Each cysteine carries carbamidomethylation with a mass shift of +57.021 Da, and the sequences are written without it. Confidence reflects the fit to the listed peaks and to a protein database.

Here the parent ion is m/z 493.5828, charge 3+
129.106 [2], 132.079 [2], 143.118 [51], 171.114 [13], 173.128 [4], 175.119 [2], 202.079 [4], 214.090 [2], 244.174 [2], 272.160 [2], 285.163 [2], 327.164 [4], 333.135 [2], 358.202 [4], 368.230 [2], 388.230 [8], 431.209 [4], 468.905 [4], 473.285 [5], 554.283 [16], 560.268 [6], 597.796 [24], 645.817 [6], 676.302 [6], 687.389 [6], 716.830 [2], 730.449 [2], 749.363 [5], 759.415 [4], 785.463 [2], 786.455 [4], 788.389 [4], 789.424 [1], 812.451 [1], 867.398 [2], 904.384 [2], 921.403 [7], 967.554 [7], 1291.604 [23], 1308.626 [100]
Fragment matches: 143.118 is a2+ | 171.114 is b2+ | 175.119 is y1+ | 388.230 is y3+ | 554.283 is y9++ | 597.796 is y10++ | 645.817 is y11-H2O++ | 788.389 is y7+ | 1291.604 is y11-NH3+ | 1308.626 is y11+
Suggested sequence: GLNSYRLDGDNVR (firm)
Mods: none
Formula: C61H99N21O22
Theoretical neutral mass: 1477.7274 Da
Mass error: -0.5 ppm
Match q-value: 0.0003
Precursor neutral mass: 1477.727 Da
Order not fixed by the main ion series: G1-L2, Y5-R6, L7-D10, N11-V12

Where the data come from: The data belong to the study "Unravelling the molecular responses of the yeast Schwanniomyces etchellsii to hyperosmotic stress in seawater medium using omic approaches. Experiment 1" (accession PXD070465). Peptides were produced with trypsin as the protease. MS instrument: TripleTOF 6600+.